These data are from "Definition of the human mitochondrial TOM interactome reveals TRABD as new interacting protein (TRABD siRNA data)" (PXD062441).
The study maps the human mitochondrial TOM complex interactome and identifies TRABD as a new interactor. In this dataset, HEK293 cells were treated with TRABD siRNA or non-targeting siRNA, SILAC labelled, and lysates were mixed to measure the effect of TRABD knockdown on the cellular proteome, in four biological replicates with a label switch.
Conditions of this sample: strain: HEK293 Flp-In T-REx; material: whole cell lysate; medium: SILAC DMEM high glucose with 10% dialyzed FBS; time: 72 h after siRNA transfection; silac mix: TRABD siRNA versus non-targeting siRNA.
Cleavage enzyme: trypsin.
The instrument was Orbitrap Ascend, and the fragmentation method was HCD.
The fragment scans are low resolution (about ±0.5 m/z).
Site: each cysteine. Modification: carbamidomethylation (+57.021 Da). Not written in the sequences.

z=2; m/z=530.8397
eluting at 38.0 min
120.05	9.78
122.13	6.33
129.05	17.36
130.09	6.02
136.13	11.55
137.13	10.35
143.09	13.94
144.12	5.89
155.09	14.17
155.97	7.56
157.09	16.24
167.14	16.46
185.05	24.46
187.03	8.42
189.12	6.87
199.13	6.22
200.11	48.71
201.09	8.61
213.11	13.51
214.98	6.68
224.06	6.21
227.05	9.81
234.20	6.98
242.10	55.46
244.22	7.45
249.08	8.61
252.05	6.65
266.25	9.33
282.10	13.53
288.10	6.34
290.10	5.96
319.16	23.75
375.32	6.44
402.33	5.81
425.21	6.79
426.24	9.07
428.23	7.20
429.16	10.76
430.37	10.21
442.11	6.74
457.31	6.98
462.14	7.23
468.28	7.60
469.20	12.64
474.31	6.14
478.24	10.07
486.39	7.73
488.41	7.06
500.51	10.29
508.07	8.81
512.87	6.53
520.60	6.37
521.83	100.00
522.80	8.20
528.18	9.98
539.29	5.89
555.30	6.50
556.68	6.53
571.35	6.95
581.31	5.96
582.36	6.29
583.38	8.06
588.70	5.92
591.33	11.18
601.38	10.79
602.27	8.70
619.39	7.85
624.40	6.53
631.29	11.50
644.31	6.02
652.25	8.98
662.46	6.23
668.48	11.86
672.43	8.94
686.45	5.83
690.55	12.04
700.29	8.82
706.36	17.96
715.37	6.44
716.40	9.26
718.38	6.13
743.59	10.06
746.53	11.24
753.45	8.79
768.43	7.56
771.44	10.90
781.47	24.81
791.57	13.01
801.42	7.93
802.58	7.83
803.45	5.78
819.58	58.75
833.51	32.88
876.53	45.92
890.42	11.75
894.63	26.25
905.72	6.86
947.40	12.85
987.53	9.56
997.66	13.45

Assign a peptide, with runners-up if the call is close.
R[Label:13C(6)15N(4)]IILLAEGR[Label:13C(6)15N(4)]
Confidence in the match: 0.99
Other candidates: -

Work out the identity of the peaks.
185.05 [y1], 242.10 [y2], 555.30 [y5], 668.48 [y6], 781.47 [y7], 894.63 [y8], 619.39 [b5], 690.55 [b6], 819.58 [b7], 876.53 [b8], 167.14 [y1-18], 224.06 [y2-18], 425.21 [y4-17], 375.32 [b3-18], 488.41 [b4-18], 601.38 [b5-18], 672.43 [b6-18], 662.46 [a6], 791.57 [a7], 521.83 [precursor-18^2]

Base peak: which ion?
The ion precursor-18^2 accounts for m/z 521.83: the whole peptide after loss of water.

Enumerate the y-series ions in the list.
y1, y2, y5, y6, y7 and y8.

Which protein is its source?
Adenosylhomocysteinase (AHCY, P23526), residues 335 to 343.

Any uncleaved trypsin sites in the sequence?
There are none.